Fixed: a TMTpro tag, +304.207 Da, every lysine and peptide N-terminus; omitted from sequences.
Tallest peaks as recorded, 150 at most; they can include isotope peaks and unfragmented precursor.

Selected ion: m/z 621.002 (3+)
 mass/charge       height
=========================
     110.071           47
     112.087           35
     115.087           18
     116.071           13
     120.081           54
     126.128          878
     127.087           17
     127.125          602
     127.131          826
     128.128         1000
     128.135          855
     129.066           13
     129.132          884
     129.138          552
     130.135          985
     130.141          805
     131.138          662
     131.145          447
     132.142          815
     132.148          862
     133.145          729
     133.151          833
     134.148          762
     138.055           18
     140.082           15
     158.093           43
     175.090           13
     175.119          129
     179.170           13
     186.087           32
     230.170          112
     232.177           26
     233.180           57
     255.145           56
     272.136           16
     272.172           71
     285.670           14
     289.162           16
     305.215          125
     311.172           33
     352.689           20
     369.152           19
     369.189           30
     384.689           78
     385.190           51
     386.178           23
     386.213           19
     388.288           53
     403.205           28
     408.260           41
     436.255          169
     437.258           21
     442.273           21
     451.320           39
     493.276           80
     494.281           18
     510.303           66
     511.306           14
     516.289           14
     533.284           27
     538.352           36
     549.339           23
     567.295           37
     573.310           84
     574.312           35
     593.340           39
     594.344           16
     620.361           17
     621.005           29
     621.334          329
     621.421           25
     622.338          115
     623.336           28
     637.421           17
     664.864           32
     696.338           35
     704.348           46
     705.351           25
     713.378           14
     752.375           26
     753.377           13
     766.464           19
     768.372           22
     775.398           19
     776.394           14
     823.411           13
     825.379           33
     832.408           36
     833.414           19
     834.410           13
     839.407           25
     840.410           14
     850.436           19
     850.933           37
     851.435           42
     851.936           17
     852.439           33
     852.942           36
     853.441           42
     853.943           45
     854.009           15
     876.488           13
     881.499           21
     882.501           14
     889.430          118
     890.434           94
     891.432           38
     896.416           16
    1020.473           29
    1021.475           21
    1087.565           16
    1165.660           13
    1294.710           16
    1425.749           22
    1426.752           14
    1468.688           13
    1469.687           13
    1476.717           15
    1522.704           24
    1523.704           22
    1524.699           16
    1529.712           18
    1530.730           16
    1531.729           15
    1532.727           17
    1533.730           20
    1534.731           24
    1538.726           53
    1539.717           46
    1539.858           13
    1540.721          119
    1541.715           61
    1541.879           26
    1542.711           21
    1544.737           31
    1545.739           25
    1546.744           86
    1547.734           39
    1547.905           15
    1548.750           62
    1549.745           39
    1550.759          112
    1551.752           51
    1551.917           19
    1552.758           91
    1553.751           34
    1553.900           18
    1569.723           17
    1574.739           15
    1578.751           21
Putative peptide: MMEEAKFNPR (prob. 99%)
PTMs: only the fixed ones; Elemental formula: C69[13C]14H135N17[15N]4O22S2; Share of listed intensity explained: 78%; Protein match: Transcription elongation regulator 1 (TCERG1, O14776); Residues: 735-744; Protein's organism: Homo sapiens; Observed mass: 1859.984 Da; Order taken from the database: none
What each peak is: R-NH3 immonium = 112.09 | F immonium = 120.08 | reporter = 126.13 | reporter = 127.13 | reporter = 127.13 | reporter = 128.13 | reporter = 128.14 | reporter = 129.13 | reporter = 129.14 | reporter = 130.14 | reporter = 130.14 | reporter = 131.14 | reporter = 131.15 | reporter = 132.14 | reporter = 132.15 | reporter = 133.15 | reporter = 133.15 | reporter = 134.15 | y1-NH3 = 158.09 | y1 = 175.12 | y2-NH3 = 255.15 | y2 = 272.17 | intact tag = 305.22 | y3-NH3 = 369.19 | y3 = 386.21 | a1 = 408.26 | b1 = 436.26 | b1 iso1 = 437.26 | y6-NH3²⁺ = 510.30 | y4 = 533.28 | b2 = 567.30 | parent³⁺ = 621.01 | b6²⁺ = 664.86 | b3 = 696.34 | y9²⁺ = 713.38 | b4 = 825.38 | b5 = 896.42 | y7 = 1165.66 | y8 = 1294.71 | y9 = 1425.75 | y9 iso1 = 1426.75

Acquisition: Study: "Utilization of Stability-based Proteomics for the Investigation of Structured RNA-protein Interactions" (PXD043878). The sample derives from Homo sapiens. Conditions of this sample: strain: LNCaP; material: nuclear lysate. Peptides were generated by digestion with trypsin. Spectra from Orbitrap Exploris 480, fragmentation method HCD.